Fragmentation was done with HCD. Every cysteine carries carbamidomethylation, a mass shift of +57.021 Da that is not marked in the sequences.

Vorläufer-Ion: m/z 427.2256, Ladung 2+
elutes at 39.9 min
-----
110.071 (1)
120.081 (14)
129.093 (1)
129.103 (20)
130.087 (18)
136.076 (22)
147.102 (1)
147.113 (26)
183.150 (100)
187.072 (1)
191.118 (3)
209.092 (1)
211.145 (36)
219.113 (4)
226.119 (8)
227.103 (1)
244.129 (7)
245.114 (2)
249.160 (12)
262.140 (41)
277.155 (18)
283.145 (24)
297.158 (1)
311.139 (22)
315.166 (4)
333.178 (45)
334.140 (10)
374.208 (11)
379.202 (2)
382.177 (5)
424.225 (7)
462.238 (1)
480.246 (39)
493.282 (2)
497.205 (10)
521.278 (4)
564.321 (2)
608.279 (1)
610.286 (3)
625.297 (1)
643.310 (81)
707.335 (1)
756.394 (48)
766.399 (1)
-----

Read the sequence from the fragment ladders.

The uncharged mass of the precursor at m/z 427.2256 (2+) is 852.437 Da.

y ladder from the C-terminus, baseline water + proton = 19.018:
y1 147.113: +128.095 = K
y2 262.140: +115.027 = D
y3 333.178: +71.038 = A
y4 480.246: +147.068 = F
y5 643.310: +163.064 = Y
y6 756.394: +113.084 = L/I
Delta mass, final y ion to intact peptide (MH+): 97.05 = P

b series (read from the N-terminus; start 1.007, a proton):
b2 211.145: +210.138 = a gap (could be L/I + P, in either order)
b3 374.208: +163.063 = Y
b4 521.278: +147.070 = F
b6 707.335: +186.057 = a gap (could be A + D, or E + G, in either order)
MH+ - H2O - last b ion: 128.10 = K

The peptide comes out as PLYFADK, calculated mass 852.438 Da. The masses do not tell L from I, so that choice is not read from the ladders.

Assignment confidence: very strong
Marked peaks:
m/z 120.081: immonium F
m/z 129.103: y1-H2O
m/z 130.087: y1-NH3
m/z 136.076: immonium Y
m/z 147.113: y1
m/z 183.150: a2
m/z 187.072: int. AD
m/z 191.118: int. FA-CO
m/z 211.145: b2
m/z 219.113: int. FA
m/z 244.129: y2-H2O
m/z 245.114: y2-NH3
m/z 249.160: int. LY-CO
m/z 262.140: y2
m/z 277.155: int. LY
m/z 283.145: int. YF-CO
m/z 311.139: int. YF
m/z 315.166: y3-H2O
m/z 333.178: y3
m/z 334.140: int. FAD
m/z 374.208: b3
m/z 382.177: int. YFA
m/z 424.225: int. LYF
m/z 462.238: y4-H2O
m/z 480.246: y4
m/z 493.282: a4
m/z 497.205: int. YFAD
m/z 521.278: b4
m/z 625.297: y5-H2O
m/z 643.310: y5
m/z 707.335: b6
m/z 756.394: y6